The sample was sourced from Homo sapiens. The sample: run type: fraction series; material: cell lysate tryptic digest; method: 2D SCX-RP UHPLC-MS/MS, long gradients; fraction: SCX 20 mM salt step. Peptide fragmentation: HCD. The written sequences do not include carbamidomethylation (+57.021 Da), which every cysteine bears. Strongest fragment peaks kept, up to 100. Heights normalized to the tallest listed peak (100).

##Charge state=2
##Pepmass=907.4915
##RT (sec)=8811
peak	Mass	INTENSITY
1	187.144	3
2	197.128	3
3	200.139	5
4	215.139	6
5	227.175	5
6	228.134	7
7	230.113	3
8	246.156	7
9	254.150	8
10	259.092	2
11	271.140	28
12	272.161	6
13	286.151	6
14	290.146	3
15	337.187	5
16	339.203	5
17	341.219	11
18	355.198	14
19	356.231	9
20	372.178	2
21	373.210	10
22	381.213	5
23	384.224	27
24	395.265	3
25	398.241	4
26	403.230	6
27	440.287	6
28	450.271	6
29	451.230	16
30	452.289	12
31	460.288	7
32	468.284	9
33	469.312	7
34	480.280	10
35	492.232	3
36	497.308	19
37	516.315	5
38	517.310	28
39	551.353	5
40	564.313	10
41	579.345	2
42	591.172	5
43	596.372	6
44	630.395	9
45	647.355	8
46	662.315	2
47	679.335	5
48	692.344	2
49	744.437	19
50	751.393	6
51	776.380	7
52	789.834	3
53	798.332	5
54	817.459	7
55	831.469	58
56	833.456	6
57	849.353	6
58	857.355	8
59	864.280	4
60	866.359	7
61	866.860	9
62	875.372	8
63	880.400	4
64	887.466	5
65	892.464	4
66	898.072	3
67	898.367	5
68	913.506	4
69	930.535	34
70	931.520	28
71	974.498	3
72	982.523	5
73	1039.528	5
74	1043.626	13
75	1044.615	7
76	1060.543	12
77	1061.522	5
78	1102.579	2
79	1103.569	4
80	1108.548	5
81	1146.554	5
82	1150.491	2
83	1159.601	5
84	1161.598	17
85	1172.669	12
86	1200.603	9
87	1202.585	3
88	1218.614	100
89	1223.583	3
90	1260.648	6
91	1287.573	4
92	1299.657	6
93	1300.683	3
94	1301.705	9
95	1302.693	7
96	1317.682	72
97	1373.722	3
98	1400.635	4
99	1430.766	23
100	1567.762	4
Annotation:
  290.15 y2+
  403.23 y3+
  516.32 y4+
  647.36 y5+
  817.46 y7+
  1060.54 y9+
  1161.60 y10+
  1218.61 y11+
  1317.68 y12+
  1430.77 y13+
  271.14 b3+
  384.22 b4+
  497.31 b5+
  596.37 b6+
  1200.60 y11-H2O+
  480.28 b5-NH3+
  579.35 b6-NH3+
  356.23 a4+
  469.31 a5+
  200.14 internal-NL-CO
  227.18 internal-LL
  228.13 internal-NL
  341.22 internal-NLL
  440.29 internal-VNLL
Putative IDs:
1) GVNLLVGTENGLMLLDR, 99%
Modifications: none | Monoisotopic mass: 1812.9768 Da | Stretches of unproven order: G1-N3, E9-N10, G11-L12, D16-R17